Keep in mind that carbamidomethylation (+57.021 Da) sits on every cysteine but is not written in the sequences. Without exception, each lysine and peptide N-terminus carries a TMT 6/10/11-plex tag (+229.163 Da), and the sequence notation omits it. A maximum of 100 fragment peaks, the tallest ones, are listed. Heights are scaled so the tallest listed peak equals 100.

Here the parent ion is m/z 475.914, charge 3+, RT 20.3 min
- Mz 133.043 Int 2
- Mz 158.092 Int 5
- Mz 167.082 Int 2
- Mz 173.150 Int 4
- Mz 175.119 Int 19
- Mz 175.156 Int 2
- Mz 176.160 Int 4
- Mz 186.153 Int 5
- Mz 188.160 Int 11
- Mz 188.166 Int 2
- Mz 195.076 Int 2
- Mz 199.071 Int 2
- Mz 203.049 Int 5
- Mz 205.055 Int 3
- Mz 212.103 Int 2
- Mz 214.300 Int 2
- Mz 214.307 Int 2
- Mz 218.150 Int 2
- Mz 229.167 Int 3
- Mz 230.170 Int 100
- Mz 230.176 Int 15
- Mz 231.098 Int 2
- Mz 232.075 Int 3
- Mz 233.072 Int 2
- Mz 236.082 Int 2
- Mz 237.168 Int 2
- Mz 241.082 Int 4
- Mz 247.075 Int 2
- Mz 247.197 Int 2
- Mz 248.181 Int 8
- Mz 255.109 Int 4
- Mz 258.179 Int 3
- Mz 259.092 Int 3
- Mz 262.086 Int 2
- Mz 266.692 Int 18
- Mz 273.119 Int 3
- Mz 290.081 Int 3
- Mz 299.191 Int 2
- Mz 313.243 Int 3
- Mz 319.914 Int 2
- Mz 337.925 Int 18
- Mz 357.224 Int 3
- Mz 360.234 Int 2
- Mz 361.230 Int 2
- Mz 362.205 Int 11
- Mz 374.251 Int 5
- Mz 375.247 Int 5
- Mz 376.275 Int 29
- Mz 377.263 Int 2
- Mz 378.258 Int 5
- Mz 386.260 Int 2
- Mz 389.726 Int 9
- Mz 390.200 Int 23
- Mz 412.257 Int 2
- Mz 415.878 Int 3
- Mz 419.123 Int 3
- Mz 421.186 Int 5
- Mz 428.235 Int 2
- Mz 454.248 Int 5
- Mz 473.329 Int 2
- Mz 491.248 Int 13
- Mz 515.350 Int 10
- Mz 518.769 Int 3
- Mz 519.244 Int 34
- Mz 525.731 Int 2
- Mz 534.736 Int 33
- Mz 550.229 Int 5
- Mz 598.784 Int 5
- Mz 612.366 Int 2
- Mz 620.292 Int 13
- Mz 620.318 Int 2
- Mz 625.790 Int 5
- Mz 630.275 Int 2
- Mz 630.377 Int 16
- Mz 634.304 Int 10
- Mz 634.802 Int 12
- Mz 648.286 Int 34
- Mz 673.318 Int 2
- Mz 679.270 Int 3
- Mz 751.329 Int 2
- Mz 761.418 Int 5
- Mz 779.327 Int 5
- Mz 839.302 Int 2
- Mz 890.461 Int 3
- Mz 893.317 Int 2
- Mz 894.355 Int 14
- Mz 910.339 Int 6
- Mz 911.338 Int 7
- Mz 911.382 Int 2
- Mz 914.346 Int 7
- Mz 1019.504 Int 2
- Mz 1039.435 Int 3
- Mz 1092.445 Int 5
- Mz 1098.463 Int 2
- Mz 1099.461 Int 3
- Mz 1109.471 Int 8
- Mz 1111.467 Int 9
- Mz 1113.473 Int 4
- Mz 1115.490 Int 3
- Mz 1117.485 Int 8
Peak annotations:
- 376.275: y1
- 266.692: y2++
- 389.726: y4++
- 454.248: y5++
- 518.769: y6++
- 390.200: b1
- 519.244: b2
- 648.286: b3
- 779.327: b4
- 894.355: b5
- 525.731: b6++
- 515.350: y2-NH3
- 258.179: y2-NH3++
- 630.377: y3-NH3
- 761.418: y4-NH3
- 890.461: y5-NH3
- 1019.504: y6-NH3
- 630.275: b3-H2O
- 362.205: a1
- 491.248: a2
- 620.292: a3
- 751.329: a4
- 133.043: imm(C(cam))
- 230.170: tag ion
Rank 1: CEEMDRK
Certainty: very strong
Next best: n/a
Modifications: only the fixed ones
Elemental formula: C52[13C]8H102N14[15N]2O19S2
Bonds covered: 6 of 6
From protein: V-type proton ATPase 116 kDa subunit a 1 (Atp6v0a1, Q9Z1G4)
Residues: 58-64
Protein's organism: Mus musculus
Neutral mass: 1424.720 Da
Order taken from the database: none

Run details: Species of origin: Mus musculus. Conditions of this sample: run type: fraction series; material: hippocampus; time: 12 months of age; extract: RIPA-insoluble fraction (8 M urea, 2% SDS); tmt mix: wild type and N40K transgenic; fraction: 25. Digestion of the proteins employed trypsin. The measurements used Q Exactive HF as the mass spectrometer and HCD for fragmentation.